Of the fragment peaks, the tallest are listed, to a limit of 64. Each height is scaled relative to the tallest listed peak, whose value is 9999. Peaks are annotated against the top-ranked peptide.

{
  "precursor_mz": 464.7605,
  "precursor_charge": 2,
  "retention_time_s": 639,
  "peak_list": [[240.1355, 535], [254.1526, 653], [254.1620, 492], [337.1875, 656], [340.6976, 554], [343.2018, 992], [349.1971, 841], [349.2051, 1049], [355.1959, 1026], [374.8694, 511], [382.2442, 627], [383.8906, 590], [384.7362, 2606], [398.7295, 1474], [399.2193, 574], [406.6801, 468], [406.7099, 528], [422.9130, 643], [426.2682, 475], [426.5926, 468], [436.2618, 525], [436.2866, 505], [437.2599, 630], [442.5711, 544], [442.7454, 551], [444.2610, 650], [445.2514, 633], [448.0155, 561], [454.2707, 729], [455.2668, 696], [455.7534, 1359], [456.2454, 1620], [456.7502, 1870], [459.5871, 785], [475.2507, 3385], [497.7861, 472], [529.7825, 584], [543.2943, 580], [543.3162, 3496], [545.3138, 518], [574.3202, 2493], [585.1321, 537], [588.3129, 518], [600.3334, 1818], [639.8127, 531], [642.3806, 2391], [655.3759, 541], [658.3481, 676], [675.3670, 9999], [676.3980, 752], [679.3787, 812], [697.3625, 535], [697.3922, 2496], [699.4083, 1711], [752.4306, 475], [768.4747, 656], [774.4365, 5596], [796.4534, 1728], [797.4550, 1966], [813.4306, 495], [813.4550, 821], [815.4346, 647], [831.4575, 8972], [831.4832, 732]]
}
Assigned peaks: 254.15 -> b3, 337.19 -> b4-H2O, 349.20 -> b7^2, 355.20 -> b4, 398.73 -> b8^2, 426.27 -> a5, 436.26 -> b5-H2O, 454.27 -> b5, 455.75 -> p-H2O^2, 456.25 -> p-NH3^2, 456.75 -> p-NH3^2 iso1, 475.25 -> y4, 574.32 -> y5, 658.35 -> y6-NH3, 675.37 -> y6, 679.38 -> b7-H2O, 697.39 -> b7, 774.44 -> y7, 796.45 -> b8, 813.46 -> y8-H2O, 831.46 -> y8
Sequences that fit:
1) PGVTVKDVN [99%]
Modifications: none; Calculated mass: 927.5025 Da; Precursor error: +4.2 ppm; Intensity explained: 57%; Precursor neutral mass: 927.506 Da; Residues the ladder does not order: K6-D7

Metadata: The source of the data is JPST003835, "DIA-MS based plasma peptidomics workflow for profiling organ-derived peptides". The biological source of the sample is Mus musculus. Sample conditions: material: liver; extract: endogenous peptide extract. The peptides went into the measurement without being digested by a protease. The mass spectrometer used for acquisition was timsTOF HT.